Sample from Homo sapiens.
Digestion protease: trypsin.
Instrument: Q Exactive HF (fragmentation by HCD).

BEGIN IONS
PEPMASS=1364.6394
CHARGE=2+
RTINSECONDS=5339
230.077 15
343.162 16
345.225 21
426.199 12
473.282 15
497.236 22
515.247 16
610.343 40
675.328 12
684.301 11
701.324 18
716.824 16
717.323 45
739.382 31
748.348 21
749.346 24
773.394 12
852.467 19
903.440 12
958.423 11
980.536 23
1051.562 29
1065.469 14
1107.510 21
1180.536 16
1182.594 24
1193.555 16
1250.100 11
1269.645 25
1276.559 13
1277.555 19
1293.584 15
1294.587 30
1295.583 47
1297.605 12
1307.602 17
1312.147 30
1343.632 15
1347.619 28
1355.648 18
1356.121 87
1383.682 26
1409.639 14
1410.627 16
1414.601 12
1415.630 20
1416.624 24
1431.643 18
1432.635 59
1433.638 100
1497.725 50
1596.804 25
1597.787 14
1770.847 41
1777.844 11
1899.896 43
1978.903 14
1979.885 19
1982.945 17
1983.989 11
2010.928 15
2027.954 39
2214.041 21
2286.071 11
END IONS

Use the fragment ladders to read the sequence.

A precursor at m/z 1364.6394 with charge 2+ means a neutral mass of 2727.264 Da.

y series, read from the C-terminus, beginning at water plus a proton (19.018):
y(n) 345.225: +326.207 = an open gap
y(n) 473.282: +128.057 = Q
y(n) 610.343: +137.061 = H
y(n) 739.382: +129.039 = E
y(n) 852.467: +113.085 = L/I
y(n) 980.536: +128.069 = Q
y(n) 1051.562: +71.026 = A
y(n) 1182.594: +131.032 = M
y(n) 1269.645: +87.051 = S
y(n) 1383.682: +114.037 = N
y(n) 1497.725: +114.043 = N
y(n) 1596.804: +99.079 = V
y(n) 1770.847: +174.043 = an open gap
y(n) 1899.896: +129.049 = E
y(n) 2027.954: +128.058 = Q
y(n) 2214.041: +186.087 = W
Spacing between the final y ion and MH+: 514.23 = an open gap

b ladder (N-terminus first), start = proton (1.007):
b2 230.077: +229.070 = a gap that could be D + N
b3 343.162: +113.085 = L/I
b5 515.247: +172.085 = a gap that could be A + T
b6 701.324: +186.077 = W
b8 958.423: +257.099 = a gap that could be A + W, or C(+57.02) + P, or E + Q

So far the sequence reads {229.070}L{172.085}WQE{174.043}VNNSMAQLEHQ{326.207}, with masses in place of the unread parts. Each L may be isoleucine.

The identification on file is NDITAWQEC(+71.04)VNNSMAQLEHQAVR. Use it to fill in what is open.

- ND: calculated 229.070, observed 229.070
- TA: calculated 172.085, observed 172.085
- C(+71.04): calculated 174.046, observed 174.043
- AVR: calculated 326.207, observed 326.207
The peptide's calculated mass is 2727.249 Da.

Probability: 90%
Peak annotations: 230.077 -> b2, 343.162 -> b3, 345.225 -> y3, 426.199 -> b4-H2O, 473.282 -> y4, 497.236 -> b5-H2O, 515.247 -> b5, 610.343 -> y5, 684.301 -> b6-NH3, 701.324 -> b6, 739.382 -> y6, 852.467 -> y7, 958.423 -> b8, 980.536 -> y8, 1051.562 -> y9, 1107.510 -> y18²⁺, 1182.594 -> y10, 1193.555 -> y20²⁺, 1250.100 -> y21²⁺, 1269.645 -> y11, 1277.555 -> b22²⁺, 1307.602 -> y22²⁺, 1355.648 -> p-H2O²⁺, 1356.121 -> p-NH3²⁺, 1383.682 -> y12, 1497.725 -> y13, 1596.804 -> y14, 1770.847 -> y15, 1899.896 -> y16, 2010.928 -> y17-NH3, 2027.954 -> y17, 2214.041 -> y18